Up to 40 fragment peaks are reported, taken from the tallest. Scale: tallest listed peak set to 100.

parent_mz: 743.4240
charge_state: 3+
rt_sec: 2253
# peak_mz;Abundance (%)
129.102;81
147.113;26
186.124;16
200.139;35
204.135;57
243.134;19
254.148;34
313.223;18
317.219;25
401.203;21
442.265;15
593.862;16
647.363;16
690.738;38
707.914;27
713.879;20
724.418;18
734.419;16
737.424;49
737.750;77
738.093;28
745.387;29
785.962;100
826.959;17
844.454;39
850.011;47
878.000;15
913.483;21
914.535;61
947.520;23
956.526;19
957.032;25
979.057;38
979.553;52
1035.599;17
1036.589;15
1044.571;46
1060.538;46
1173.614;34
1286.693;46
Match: GTLEEKGVLDRIDIITGTLGK
Assignment confidence: confident, 99%
Other candidates: n/a
Chemical formula: C97H170N26O33; Monoisotopic mass: 2227.2424 Da; Intensity explained: 70%; Bond coverage: 13 of 20; Source protein: 2-amino-3-ketobutyrate coenzyme A ligase (kbl, F0RGP3); Neutral mass: 2227.250 Da; Residues the ladder does not order: G7-V8, L9-D10, R11-D13, T16-T18
Matched peaks: y1 +K at 147.113, y2 +G at 204.135, y3 +L at 317.219, y11²⁺ at 593.862, y13²⁺ +LD at 707.914, y15²⁺ +GV at 785.962, y16²⁺ +K at 850.011, y17²⁺ +E at 914.535, y18²⁺ +E at 979.057, y19²⁺ +L at 1035.599, y19³⁺ at 690.738, y20³⁺ +T at 724.418, b4 at 401.203, b13²⁺ at 713.879, b15²⁺ +II at 826.959, b18²⁺ +TGT at 956.526, y1-H2O at 129.102, y2-H2O at 186.124, b3-H2O at 254.148, b12-H2O²⁺ at 647.363, b18-H2O²⁺ at 947.520, prec-H2O³⁺ at 737.424, prec-NH3³⁺ at 737.750, int LE at 243.134, b18²⁺ 13C at 957.032, y18²⁺ 13C at 979.553

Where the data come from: The study covers Cellulophaga lytica and Pseudosulfitobacter pseudonitzschiae. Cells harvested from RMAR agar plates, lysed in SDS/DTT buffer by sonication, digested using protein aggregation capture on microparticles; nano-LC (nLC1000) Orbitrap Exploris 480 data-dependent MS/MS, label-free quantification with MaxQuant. Conditions of this sample: material: cells from agar colonies; medium: RMAR agar (1.2% agar). Proteins were cut into peptides with trypsin. Instrument used: Orbitrap Exploris 480. Fragmentation used: HCD.